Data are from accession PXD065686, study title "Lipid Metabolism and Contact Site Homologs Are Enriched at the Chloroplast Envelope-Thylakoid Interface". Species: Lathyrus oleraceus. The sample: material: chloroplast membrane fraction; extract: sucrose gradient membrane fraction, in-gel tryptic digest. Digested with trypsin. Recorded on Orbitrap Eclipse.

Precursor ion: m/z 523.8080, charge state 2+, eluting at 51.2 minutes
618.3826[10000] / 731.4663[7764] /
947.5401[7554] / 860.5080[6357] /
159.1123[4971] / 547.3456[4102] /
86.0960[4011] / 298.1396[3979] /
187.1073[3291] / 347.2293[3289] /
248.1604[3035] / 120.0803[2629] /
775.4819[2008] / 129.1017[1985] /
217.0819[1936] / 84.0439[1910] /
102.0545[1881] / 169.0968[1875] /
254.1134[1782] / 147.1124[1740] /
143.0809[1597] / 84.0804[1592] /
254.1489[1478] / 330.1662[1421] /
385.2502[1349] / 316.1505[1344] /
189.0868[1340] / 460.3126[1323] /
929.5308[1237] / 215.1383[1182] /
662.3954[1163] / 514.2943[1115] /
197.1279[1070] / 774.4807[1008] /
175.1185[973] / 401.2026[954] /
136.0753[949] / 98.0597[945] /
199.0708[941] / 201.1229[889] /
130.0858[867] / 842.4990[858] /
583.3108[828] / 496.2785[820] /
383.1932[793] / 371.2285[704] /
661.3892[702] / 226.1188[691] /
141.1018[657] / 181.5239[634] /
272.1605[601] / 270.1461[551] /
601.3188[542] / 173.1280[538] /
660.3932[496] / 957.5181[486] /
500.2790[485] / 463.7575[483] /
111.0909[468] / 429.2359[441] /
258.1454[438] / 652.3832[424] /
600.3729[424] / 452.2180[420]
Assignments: 147.1124 [y1] | 248.1604 [y2] | 347.2293 [y3] | 460.3126 [y4] | 547.3456 [y5] | 618.3826 [y6] | 731.4663 [y7] | 860.5080 [y8] | 947.5401 [y9] | 187.1073 [b2] | 316.1505 [b3] | 429.2359 [b4] | 129.1017 [y1-H2O] | 130.0858 [y1-NH3] | 600.3729 [y6-H2O] | 842.4990 [y8-H2O] | 929.5308 [y9-H2O] | 169.0968 [b2-H2O] | 298.1396 [b3-H2O] | 159.1123 [a2] | 173.1280 [internal SI-CO] | 189.0868 [internal SE-CO] | 199.0708 [internal SE-H2O] | 201.1229 [internal SI] | 217.0819 [internal SE] | 254.1489 [internal LAS-H2O] | 272.1605 [internal LAS] | 330.1662 [internal SEL] | 371.2285 [internal ASIV] | 401.2026 [internal SELA] | 84.0439 [immonium E-H2O] | 84.0804 [immonium K-NH3] | 86.0960 [immonium L/I] | 102.0545 [immonium E]
Best hit: VSELASIVTK (near certain)
Modified residues: none
Calculated monoisotopic mass: 1045.6019 Da
Mass error: -0.5 ppm
Cleavages seen: 9 of 9
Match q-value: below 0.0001
Organism: Pisum sativum
Observed mass: 1045.601 Da